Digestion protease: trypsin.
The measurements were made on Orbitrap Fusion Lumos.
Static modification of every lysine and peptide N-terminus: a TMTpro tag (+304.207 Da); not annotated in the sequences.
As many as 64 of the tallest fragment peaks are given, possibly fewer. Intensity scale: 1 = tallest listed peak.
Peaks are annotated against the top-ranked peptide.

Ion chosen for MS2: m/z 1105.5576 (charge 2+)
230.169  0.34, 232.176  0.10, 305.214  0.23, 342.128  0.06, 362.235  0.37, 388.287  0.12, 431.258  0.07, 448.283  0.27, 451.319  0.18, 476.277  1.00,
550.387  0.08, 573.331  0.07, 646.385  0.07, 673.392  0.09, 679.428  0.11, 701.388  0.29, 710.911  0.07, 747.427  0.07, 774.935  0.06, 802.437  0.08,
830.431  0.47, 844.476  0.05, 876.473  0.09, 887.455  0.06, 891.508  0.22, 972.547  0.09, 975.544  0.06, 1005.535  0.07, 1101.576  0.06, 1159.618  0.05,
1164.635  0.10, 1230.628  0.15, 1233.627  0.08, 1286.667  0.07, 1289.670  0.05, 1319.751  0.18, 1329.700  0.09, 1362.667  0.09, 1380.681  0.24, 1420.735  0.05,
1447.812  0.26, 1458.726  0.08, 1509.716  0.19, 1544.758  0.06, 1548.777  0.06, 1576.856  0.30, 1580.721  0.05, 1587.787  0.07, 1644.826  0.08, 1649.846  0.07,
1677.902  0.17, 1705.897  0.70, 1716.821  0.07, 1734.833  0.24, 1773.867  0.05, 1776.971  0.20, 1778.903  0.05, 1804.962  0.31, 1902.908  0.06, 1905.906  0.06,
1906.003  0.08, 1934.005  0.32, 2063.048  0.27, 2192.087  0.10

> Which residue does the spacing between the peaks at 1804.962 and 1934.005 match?
Peak-to-peak difference 129.043; matches glutamate (E), residue mass 129.043.

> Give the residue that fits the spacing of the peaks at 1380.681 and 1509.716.
The residue matching the gap of 129.035 is glutamate (E), residue mass 129.043.

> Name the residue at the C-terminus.
That is glutamate (E).

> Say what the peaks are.
mz,ion
305.214,whole tag
362.235,b(1)
448.283,a(2)
476.277,b(2)
573.331,b(3)
673.392,a(4)
701.388,b(4)
747.427,int(QEGK)
802.437,a(5)
830.431,b(5)
887.455,b(6)
972.547,int(PQEGKQ)
1319.751,b(7)
1362.667,y(9)-H2O
1380.681,y(9)
1447.812,b(8)
1509.716,y(10)
1576.856,b(9)
1677.902,a(10)
1705.897,b(10)
1716.821,y(12)-H2O
1734.833,y(12)
1776.971,a(11)
1804.962,b(11)
1906.003,a(12)
1934.005,b(12)
2063.048,b(13)

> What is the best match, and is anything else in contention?
1. GNPQEGKQEEVEEE	0.99

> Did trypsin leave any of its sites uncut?
1, on the C-terminal side of K7.

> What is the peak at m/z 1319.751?
m/z 1319.751 is due to b(7), that is, the first 7 residues (GNPQEGK), charge 1+.